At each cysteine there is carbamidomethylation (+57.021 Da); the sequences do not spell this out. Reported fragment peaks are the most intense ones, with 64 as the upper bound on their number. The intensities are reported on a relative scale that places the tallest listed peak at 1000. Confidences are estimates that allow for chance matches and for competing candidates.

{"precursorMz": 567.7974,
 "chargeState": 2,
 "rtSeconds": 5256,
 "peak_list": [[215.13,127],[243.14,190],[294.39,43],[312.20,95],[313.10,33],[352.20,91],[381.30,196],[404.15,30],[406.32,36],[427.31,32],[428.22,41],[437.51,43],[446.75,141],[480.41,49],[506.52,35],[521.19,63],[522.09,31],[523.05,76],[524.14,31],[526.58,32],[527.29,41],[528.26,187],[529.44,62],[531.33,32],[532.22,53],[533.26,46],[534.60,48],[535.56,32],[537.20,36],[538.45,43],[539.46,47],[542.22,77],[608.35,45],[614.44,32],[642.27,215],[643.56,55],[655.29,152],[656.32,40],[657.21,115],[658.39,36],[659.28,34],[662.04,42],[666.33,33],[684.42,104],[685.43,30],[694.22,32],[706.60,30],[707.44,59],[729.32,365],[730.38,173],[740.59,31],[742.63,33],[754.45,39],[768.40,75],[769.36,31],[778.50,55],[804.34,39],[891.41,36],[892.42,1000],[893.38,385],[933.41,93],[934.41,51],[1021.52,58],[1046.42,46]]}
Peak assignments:
* 381.30 = y3 +SIR(+6.02)
* 528.26 = y4 +F
* 642.27 = y5 +N
* 729.32 = y6 +S
* 892.42 = y7 +Y
* 446.75 = y7++
* 1021.52 = y8 +E
* 243.14 = b2 +LE
* 754.45 = b6
* 215.13 = a2
* 529.44 = y4 isotope
* 730.38 = y6 isotope
* 893.38 = y7 isotope
Rank 1: LEYSNFSIR(+6.02), probability 0.99
Chemical formula: C45[13C]6H77N13O16; Theoretical neutral mass: 1133.5813 Da; Precursor mass error: -0.9 ppm; Matched intensity: 55%; Bond coverage: 6 of 8; Source protein: Acylphosphatase-2 (ACYP2, P14621); Location: 90-98; Protein's organism: Homo sapiens; Precursor neutral mass: 1133.580 Da; Residues the ladder does not order: S7-R9

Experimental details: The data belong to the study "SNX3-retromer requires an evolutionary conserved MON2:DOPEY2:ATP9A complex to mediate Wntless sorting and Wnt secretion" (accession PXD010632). organism=Homo sapiens. Sample details: strain: RPE-1; material: cell lysate; extract: GFP nanotrap immunoprecipitation; silac channels: GFP (light), GFP-SNX3 (medium), GFP-SNX12 (heavy). Peptides were generated by digestion with trypsin. Fragmentation by CID; spectra measured on LTQ Orbitrap Velos. MS2 resolution: low (0.5 m/z tolerance).